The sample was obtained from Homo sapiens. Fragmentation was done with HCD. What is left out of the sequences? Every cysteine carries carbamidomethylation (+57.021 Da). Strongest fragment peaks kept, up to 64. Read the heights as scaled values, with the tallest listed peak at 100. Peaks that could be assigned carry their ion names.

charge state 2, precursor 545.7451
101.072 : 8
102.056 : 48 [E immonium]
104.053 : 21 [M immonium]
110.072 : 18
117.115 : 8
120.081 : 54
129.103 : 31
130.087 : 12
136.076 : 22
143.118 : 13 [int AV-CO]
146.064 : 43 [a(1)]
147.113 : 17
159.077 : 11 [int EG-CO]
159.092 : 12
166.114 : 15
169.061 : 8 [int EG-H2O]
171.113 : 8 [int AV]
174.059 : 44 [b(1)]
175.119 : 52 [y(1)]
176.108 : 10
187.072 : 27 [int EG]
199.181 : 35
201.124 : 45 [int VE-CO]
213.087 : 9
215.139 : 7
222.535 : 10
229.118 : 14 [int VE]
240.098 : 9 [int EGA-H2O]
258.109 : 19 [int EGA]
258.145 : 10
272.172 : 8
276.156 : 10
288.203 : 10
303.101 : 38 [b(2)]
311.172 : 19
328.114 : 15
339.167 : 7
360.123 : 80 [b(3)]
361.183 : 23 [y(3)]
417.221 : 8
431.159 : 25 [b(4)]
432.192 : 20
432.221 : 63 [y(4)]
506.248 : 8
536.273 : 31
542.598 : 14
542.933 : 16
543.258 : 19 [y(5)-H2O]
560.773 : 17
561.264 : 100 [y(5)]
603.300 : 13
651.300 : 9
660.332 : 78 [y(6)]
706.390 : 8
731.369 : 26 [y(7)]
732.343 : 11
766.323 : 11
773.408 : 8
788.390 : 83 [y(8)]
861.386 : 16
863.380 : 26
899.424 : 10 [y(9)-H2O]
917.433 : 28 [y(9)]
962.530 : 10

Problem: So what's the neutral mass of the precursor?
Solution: 1089.476 Da. Working: subtract the proton mass 1.00728 from the m/z, then multiply by 2.

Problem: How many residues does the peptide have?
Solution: 10 residues long.

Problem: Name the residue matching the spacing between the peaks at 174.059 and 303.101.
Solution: Gap of 129.042 observed, consistent with residue mass 129.043 for glutamate (E).

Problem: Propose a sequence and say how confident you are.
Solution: (+42.01)-MEGAVEAGER - 0.99